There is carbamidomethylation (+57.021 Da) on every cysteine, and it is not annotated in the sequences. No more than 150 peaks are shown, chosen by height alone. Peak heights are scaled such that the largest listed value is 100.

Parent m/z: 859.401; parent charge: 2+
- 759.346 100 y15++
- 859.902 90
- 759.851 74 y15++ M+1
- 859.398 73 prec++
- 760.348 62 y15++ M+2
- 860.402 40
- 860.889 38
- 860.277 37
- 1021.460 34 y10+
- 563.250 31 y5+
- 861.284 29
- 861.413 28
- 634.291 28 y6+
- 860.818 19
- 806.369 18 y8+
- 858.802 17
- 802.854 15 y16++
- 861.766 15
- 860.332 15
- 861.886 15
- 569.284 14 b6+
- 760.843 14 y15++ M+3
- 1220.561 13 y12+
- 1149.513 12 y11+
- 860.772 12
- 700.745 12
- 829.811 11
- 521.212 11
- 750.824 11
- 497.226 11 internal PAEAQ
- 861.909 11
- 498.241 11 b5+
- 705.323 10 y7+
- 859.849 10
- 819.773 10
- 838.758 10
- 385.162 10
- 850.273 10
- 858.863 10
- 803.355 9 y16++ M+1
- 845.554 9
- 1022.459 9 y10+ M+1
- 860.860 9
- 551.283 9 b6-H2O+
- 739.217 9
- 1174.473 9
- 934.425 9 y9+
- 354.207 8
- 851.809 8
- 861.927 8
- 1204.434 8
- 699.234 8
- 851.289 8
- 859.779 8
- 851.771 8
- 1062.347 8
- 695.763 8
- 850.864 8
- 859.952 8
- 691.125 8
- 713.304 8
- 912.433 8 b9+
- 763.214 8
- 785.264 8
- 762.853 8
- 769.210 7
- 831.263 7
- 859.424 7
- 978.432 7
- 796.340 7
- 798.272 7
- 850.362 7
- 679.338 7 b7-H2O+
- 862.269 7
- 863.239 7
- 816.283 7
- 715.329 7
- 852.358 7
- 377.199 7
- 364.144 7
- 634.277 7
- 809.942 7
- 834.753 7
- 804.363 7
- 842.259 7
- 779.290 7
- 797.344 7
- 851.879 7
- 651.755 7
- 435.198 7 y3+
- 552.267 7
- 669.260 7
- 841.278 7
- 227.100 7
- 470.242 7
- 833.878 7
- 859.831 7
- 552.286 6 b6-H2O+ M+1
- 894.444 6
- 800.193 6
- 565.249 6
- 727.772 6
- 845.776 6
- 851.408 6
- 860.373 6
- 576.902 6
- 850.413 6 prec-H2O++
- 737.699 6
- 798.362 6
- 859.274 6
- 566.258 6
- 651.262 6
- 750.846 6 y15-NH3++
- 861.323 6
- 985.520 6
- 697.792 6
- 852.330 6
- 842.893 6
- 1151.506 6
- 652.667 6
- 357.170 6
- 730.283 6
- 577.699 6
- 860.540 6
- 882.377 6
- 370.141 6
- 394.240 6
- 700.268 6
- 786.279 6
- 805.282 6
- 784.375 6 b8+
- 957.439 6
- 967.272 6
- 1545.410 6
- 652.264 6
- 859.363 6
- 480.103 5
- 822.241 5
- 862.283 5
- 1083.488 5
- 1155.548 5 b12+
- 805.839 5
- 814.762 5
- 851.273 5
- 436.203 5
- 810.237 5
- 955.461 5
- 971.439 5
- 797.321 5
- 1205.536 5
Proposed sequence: LSPAEAQSQTAAGAMER (99%)
Modified residues: none
Neutral mass: 1716.787 Da
Residues whose order the peaks leave open: P3-E5, G13-A14, M15-R17

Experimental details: Sample details: organism: Macaca fascicularis; material: sperm. Proteins were digested with trypsin. The instrument was timsTOF Pro.